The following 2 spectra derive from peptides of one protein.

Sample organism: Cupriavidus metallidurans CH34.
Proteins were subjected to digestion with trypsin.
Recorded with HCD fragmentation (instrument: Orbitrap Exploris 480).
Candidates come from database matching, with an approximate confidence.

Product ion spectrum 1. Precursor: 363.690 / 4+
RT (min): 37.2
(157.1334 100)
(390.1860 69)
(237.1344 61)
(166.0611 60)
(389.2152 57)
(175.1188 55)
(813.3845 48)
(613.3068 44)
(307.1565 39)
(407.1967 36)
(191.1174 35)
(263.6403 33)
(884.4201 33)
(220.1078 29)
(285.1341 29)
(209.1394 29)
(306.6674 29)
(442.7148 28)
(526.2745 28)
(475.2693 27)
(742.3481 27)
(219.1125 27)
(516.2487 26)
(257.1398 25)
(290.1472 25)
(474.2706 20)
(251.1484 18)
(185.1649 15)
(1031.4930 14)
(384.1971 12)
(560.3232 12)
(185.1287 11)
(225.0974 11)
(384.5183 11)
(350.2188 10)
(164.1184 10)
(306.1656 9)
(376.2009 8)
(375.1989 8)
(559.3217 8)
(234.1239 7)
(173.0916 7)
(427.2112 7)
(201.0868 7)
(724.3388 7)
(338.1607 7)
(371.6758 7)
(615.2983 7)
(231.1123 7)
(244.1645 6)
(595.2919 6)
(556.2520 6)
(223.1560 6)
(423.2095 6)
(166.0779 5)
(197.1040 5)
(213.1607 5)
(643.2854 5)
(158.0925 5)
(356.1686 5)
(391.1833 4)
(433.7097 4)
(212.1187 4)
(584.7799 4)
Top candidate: AIVHFAAESHVDR
Match probability: 0.99
Peak assignments:
* 157.1334 = a(2)
* 158.0925 = y(1)-17
* 173.0916 = internal AE-28
* 175.1188 = y(1)
* 185.1287 = b(2)
* 185.1649 = internal IV-28
* 191.1174 = internal FA-28
* 197.1040 = internal SH-28
* 201.0868 = internal AE
* 209.1394 = internal VH-28
* 213.1607 = internal IV
* 219.1125 = internal FA
* 225.0974 = internal SH
* 237.1344 = internal VH
* 257.1398 = internal HF-28
* 263.6403 = y(4)^2+
* 285.1341 = internal HF
* 290.1472 = y(2)
* 307.1565 = y(5)^2+
* 350.2188 = internal IVH
* 371.6758 = y(6)^2+
* 389.2152 = y(3)
* 390.1860 = y(10)^3+
* 407.1967 = y(7)^2+
* 423.2095 = y(11)^3+
* 427.2112 = internal HFAA
* 433.7097 = y(8)-18^2+
* 442.7148 = y(8)^2+
* 516.2487 = y(9)^2+
* 526.2745 = y(4)
* 584.7799 = y(10)^2+
* 595.2919 = y(5)-18
* 613.3068 = y(5)
* 724.3388 = y(6)-18
* 742.3481 = y(6)
* 813.3845 = y(7)
* 884.4201 = y(8)
* 1031.4930 = y(9)

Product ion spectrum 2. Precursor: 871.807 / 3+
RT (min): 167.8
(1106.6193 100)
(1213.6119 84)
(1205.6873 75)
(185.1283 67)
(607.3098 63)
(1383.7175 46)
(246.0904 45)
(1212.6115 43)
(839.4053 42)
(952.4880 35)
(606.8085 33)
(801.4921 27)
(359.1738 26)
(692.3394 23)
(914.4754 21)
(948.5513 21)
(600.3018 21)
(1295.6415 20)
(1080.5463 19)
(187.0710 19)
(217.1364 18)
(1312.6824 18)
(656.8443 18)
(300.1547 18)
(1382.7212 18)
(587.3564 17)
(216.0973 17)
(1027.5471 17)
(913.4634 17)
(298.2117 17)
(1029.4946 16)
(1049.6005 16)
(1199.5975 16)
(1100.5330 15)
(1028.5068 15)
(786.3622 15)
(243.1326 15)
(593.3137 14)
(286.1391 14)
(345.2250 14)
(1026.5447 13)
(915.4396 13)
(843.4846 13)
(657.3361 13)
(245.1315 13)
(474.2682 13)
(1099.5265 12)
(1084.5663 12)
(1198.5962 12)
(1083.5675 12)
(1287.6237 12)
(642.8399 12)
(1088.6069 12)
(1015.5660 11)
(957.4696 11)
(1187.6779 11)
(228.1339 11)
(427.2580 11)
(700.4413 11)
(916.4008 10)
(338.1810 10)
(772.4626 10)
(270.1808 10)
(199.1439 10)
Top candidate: SIHGPAEFIQTNIVGTFTLLEAVR
Match probability: 0.99
Peak assignments:
* 270.1808 = internal IVG
* 300.1547 = internal EAV
* 338.1810 = b(3)
* 345.2250 = y(3)
* 427.2580 = internal LLEA
* 474.2682 = y(4)
* 587.3564 = y(5)
* 692.3394 = b(7)
* 700.4413 = y(6)
* 801.4921 = y(7)
* 839.4053 = b(8)
* 948.5513 = y(8)
* 952.4880 = b(9)
* 1049.6005 = y(9)
* 1080.5463 = b(10)
* 1088.6069 = y(10)-18
* 1106.6193 = y(10)
* 1187.6779 = y(11)-18
* 1205.6873 = y(11)
* 1295.6415 = b(12)

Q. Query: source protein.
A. dTDP-glucose 4,6-dehydratase (rfbB, Q1LJR8).

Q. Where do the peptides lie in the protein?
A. AIVHFAAESHVDR (78-90), SIHGPAEFIQTNIVGTFTLLEAVR (91-114).

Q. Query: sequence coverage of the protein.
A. Coverage = 37/354 residues = 10%.